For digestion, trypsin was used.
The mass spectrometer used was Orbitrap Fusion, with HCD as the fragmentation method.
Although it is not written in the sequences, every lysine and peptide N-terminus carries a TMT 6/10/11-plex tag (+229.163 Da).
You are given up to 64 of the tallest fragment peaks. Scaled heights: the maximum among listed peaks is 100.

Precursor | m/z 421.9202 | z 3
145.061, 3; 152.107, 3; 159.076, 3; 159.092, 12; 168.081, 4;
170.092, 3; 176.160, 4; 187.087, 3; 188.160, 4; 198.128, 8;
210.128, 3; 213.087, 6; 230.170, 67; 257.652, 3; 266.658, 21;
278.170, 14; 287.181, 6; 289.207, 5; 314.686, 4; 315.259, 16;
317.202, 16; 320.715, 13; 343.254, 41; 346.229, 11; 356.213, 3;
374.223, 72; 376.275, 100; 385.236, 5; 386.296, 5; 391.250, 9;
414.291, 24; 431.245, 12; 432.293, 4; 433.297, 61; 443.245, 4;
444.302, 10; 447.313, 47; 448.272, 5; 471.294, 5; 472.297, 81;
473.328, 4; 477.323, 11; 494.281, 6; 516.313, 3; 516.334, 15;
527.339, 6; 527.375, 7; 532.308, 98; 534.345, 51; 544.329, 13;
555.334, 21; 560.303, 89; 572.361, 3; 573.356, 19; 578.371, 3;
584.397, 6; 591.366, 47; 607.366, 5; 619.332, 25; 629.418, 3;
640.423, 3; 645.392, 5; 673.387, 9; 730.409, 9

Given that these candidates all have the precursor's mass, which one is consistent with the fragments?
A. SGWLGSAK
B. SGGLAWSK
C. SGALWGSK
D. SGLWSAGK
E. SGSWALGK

Answer A: SGWLGSAK. Matched b and y ions stand at 9 for A, 5 for B, 3 for C, 6 for D and 4 for E.

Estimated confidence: confident
Fragment matches: y1 +K 376.275 | y2 +A 447.313 | y3 +S 534.345 | y4 +G 591.366 | b1 +S 317.202 | b2 +G 374.223 | b3 +W 560.303 | b4 +L 673.387 | b5 +G 730.409 | y3-H2O 516.334 | y4-H2O 573.356 | y4-H2O(2+) 287.181 | b2-H2O 356.213 | a1 289.207 | a2 346.229 | a3 532.308 | a4 645.392 | int(GS) 145.061 | int(SA) 159.076 | Imm-W 159.092 | cleaved tag 230.170